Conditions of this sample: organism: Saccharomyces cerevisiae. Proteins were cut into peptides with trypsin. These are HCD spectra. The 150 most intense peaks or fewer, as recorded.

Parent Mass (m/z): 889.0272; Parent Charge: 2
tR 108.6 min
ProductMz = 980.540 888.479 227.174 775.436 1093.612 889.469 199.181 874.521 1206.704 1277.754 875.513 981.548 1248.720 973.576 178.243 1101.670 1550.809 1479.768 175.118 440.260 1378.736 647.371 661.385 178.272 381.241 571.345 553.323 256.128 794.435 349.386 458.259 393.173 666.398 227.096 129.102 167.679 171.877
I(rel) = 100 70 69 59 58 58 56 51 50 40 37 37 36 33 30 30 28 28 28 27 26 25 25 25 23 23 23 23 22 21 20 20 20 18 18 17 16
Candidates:
1. LIATTALISVFSTQLAK | 90%
Formula: C82H141N19O24; Precursor mass error: +0.1 ppm; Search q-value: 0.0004
Annotated peaks: {"129.102": "y1-18", "199.181": "a2", "227.174": "b2", "553.323": "b6-18", "571.345": "b6", "647.371": "y6", "794.435": "y7", "875.513": "y8-18", "980.540": "y9", "981.548": "y9 M+1", "1093.612": "y10", "1206.704": "y11", "1277.754": "y12"}